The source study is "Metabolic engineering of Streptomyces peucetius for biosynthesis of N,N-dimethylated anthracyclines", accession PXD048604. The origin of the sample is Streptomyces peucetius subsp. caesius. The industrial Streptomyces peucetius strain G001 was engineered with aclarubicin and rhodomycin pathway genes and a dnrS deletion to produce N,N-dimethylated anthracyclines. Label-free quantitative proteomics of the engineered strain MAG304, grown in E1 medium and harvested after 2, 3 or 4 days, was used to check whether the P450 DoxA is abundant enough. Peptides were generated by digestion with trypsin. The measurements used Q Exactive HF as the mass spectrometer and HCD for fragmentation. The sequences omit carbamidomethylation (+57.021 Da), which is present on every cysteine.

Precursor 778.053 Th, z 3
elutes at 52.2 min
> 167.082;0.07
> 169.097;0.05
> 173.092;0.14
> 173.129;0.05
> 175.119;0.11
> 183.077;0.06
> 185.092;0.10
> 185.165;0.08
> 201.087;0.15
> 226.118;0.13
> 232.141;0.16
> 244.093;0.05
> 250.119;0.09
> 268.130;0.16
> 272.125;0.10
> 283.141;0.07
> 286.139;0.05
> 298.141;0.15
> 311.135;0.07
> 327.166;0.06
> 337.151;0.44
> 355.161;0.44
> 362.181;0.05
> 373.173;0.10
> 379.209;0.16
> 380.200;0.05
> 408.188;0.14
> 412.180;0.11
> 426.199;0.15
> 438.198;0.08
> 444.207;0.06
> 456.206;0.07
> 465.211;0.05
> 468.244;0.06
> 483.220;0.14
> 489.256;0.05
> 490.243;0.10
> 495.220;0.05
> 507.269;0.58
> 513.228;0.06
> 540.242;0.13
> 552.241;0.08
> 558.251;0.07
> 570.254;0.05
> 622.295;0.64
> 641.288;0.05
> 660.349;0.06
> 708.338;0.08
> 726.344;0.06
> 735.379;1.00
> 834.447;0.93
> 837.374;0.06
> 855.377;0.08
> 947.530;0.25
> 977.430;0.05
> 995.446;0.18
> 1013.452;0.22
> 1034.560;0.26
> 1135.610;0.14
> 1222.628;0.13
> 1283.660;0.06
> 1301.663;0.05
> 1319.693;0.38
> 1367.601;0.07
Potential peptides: {"EAATAGGPAEGTPSTSLVLDQFGR": 0.99}
PTMs: none | Calculated monoisotopic mass: 2331.1343 Da | Explained intensity: 81% | Cleavages seen: 18 of 23 | Protein match: ATP-dependent Clp protease ATP-binding subunit (OGH68_20580, A0ABY6ICN5) | Species: Streptomyces peucetius | Observed mass: 2331.137 Da | Stretches of unproven order: E1-A2, P8-A9, G11-T12, P13-S14
Fragment matches: 735.379 y6, 834.447 y7, 622.295 y5, 507.269 y4, 355.161 b4-18, 1319.693 y12, 1034.560 y9, 947.530 y8, 1013.452 b12, 995.446 b12-18, 379.209 y3, 232.141 y2, 268.130 int TPS-18, 201.087 b2, 426.199 b5-18, 298.141 int PAE, 1135.610 y10, 173.092 a2, 483.220 b6-18, 226.118 int GPA, 540.242 b7-18, 175.119 y1, 373.173 b4, 185.092 int PS, 272.125 b3, 490.243 y4-17, 855.377 b10, 1367.601 b16-18, 558.251 b7, 167.082 int PS-18, 456.206 int PAEGT, 283.141 int AGGP, 444.207 b5, 183.077 b2-18, 726.344 b9, 837.374 b10-18, 660.349 y12^2+, 169.097 int PA, 244.093 int DQ, 489.256 y4-18, 362.181 y3-17, 286.139 int TPS